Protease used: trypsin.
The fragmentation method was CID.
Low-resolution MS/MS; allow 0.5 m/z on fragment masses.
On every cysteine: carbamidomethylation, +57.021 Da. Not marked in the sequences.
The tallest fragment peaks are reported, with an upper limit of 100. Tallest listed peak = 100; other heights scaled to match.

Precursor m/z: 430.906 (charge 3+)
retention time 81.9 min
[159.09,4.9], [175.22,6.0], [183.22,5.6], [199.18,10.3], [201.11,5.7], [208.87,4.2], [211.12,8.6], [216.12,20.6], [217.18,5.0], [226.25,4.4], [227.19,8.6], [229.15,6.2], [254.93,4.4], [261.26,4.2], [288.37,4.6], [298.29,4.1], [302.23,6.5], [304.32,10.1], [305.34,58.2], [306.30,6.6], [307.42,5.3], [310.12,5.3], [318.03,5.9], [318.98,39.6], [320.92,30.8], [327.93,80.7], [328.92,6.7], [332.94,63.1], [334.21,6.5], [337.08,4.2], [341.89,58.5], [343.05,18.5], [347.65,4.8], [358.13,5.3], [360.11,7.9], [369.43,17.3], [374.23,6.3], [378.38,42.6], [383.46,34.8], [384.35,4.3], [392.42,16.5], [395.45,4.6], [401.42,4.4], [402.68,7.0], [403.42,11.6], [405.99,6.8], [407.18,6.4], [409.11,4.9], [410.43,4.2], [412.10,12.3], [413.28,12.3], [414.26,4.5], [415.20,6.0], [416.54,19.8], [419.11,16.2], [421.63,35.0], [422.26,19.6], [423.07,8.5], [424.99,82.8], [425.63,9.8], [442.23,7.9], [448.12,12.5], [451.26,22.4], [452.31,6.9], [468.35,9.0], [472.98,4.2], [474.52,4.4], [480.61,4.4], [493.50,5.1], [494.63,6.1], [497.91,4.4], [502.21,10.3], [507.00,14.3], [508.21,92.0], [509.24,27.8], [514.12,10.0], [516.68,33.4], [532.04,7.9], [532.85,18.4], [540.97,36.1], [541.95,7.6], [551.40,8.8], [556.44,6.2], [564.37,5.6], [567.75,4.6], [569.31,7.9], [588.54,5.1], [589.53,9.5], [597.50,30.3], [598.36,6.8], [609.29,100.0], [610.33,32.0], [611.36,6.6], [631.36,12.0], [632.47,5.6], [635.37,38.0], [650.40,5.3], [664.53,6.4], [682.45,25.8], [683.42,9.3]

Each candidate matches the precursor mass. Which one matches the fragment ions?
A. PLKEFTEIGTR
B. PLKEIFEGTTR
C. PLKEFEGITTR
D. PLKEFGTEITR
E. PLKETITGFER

E, sequence PLKETITGFER.

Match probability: 99%
Peak annotations: 175.22 y1, 211.12 b2, 304.32 y2, 305.34 y5++, 341.89 b6++, 392.42 b7++, 424.99 parent-H2O+++, 451.26 y3, 452.31 y3 iso1, 468.35 b4, 508.21 y4, 509.24 y4 iso1, 540.97 y9++, 569.31 b5, 597.50 y10++, 609.29 y5, 610.33 y5 iso1, 682.45 b6, 683.42 b6 iso1